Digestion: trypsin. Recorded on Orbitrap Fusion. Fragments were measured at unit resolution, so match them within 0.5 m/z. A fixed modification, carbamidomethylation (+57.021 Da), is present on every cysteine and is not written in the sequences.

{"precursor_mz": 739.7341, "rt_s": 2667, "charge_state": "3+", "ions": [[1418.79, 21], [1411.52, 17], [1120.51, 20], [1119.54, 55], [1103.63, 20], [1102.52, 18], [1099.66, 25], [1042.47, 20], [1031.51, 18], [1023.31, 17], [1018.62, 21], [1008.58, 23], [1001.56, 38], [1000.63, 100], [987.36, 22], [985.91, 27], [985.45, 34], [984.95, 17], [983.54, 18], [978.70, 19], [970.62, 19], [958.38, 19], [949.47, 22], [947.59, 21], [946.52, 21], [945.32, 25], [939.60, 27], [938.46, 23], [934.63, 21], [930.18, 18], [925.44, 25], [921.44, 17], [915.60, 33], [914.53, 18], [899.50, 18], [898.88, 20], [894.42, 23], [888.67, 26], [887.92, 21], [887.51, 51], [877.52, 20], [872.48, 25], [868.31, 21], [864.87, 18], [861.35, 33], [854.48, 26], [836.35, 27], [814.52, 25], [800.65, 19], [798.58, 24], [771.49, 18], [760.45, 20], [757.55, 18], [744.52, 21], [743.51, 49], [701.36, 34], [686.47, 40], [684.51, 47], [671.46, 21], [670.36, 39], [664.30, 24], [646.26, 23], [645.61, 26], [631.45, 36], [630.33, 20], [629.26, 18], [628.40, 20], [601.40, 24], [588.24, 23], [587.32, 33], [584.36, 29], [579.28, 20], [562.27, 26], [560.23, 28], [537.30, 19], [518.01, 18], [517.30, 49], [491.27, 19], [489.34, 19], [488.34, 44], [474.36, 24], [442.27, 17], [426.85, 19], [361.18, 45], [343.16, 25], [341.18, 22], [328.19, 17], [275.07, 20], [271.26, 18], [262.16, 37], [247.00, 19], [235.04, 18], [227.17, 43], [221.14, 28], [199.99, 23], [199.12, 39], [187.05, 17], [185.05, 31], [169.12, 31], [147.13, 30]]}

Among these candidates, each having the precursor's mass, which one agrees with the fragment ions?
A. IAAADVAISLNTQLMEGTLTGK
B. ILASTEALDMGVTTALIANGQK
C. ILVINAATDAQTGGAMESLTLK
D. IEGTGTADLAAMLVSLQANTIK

Choice B, ILASTEALDMGVTTALIANGQK.

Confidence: 0.99
Fragment ions:
147.13 y1
199.12 a2
227.17 b2
275.07 y2
517.30 y5
587.32 y12 2+
601.40 b12 2+
630.33 y6
686.47 b7
743.51 y7
744.52 y7 13C
771.49 a8
814.52 y8
877.52 b18-H2O 2+
914.53 b9
915.60 y9
934.63 b19-H2O 2+
1102.52 b11
1418.79 y14